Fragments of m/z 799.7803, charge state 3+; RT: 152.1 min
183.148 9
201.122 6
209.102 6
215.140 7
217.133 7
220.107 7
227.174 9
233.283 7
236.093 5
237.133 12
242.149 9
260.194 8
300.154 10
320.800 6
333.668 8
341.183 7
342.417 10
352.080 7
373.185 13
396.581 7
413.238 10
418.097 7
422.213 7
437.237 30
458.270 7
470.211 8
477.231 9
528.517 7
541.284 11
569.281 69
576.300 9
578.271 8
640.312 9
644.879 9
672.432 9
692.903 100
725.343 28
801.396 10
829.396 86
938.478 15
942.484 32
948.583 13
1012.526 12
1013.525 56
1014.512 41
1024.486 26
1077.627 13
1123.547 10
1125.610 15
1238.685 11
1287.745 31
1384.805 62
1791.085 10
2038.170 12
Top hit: VHANFPYIAPPLEYILGELLK
Match confidence: 0.99
Monoisotopic mass: 2396.3144 Da
Precursor mass error: +1.9 ppm
Measured neutral mass: 2396.319 Da
Termini: one end was not made by the enzyme
Assigned peaks: 209.102 (int. HA), 227.174 (int. IL), 237.133 (b2), 260.194 (y2), 300.154 (int. LGE), 333.668 (b6(2+)), 413.238 (int. ILGE), 422.213 (b4), 437.237 (int. PPLE), 470.211 (int. HANF), 541.284 (a5), 569.281 (b5), 672.432 (y6), 692.903 (y12(2+)), 801.396 (a7), 829.396 (b7), 942.484 (b8), 948.583 (y8), 1013.525 (b9), 1077.627 (y9), 1287.745 (y11), 1384.805 (y12)

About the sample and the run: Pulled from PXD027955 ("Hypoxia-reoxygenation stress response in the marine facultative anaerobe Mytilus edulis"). The sample was prepared from Mytilus edulis. The sample: material: digestive gland mitochondria; extract: phosphoprotein enrichment; treatment: hypoxia-reoxygenation (10 min anoxia, 15 min reoxygenation). Digested with trypsin. Mass spectrometer: Q Exactive.